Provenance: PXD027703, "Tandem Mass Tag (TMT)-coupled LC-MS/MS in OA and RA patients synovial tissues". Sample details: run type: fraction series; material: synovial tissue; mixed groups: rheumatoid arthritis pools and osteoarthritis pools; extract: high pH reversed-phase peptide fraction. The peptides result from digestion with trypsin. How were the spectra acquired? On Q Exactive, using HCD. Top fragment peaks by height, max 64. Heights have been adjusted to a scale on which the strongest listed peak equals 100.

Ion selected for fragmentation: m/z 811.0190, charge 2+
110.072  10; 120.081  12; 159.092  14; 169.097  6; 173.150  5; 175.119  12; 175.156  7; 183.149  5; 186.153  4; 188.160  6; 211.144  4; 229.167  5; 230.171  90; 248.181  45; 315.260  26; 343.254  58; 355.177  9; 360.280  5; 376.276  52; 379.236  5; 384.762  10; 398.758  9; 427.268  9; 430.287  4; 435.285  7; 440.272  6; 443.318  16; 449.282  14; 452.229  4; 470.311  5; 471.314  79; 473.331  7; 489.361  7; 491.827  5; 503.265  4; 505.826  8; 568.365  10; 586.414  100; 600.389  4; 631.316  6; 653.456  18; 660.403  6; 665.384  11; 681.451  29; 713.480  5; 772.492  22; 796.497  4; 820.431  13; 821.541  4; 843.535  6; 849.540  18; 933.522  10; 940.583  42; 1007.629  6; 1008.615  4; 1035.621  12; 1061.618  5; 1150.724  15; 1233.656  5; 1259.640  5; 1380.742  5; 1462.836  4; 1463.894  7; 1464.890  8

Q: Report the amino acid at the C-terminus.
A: K (lysine).

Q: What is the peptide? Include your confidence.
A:
  (tmt)-LQPLPAWPIK(tmt), 0.99

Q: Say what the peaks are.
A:
159.09,W immonium
169.10,internal PA
183.15,internal PL-CO
211.14,internal PL
230.17,whole tag
315.26,a1
343.25,b1
355.18,internal PAW
376.28,y1
379.24,internal PLPA
443.32,a2
452.23,internal PAWP
471.31,b2
489.36,y2
568.37,b3
586.41,y3
653.46,a4
681.45,b4
772.49,y4
821.54,a6
843.54,y5
849.54,b6
940.58,y6
1007.63,a7
1035.62,b7
1150.72,y8

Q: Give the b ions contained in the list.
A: b1, b2, b3, b4, b6 and b7.

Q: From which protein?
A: Lysosomal Pro-X carboxypeptidase (PRCP, P42785), residues 298 to 307.

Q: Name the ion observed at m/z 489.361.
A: The ion y2 accounts for m/z 489.361: the last 2 residues (IK), charge 1+.